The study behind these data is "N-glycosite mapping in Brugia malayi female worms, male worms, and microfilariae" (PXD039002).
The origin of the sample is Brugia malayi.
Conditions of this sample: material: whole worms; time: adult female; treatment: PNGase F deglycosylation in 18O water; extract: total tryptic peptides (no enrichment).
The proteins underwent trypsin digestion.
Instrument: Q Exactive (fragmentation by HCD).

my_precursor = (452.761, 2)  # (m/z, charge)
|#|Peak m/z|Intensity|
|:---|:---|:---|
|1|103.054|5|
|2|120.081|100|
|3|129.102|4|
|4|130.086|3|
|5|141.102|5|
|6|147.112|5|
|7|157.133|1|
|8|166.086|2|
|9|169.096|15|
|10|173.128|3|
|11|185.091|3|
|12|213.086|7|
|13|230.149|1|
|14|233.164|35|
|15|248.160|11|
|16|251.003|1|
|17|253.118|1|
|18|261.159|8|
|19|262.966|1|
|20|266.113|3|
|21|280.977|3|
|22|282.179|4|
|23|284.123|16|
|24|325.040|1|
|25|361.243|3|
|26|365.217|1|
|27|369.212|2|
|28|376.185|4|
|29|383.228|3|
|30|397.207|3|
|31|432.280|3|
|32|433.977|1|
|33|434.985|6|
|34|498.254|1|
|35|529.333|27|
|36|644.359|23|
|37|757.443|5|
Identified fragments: {"147.112": "y1+ +K", "248.160": "y2+ +T", "361.243": "y3+ +I", "432.280": "y4+ +A", "529.333": "y5+ +P", "644.359": "y6+ +D", "757.443": "y7+ +L", "261.159": "b2+ +FL", "376.185": "b3+ +D", "129.102": "y1-H2O+", "130.086": "y1-NH3+", "230.149": "y2-H2O+", "233.164": "a2+", "141.102": "internal PA-CO", "169.096": "internal PA", "185.091": "internal DP-CO", "213.086": "internal DP", "282.179": "internal PAI", "284.123": "internal DPA", "383.228": "internal PAIT", "397.207": "internal LDPA", "120.081": "imm. F"}
Proposed peptides:
  FLDPAITK	99%
Mods: none
Formula: C43H69N9O12
Intensity explained: 90%
Cleavages seen: 7 of 7
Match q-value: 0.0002
Organism: Brugia malayi
Neutral mass: 903.507 Da
Order not shown by the fragments: none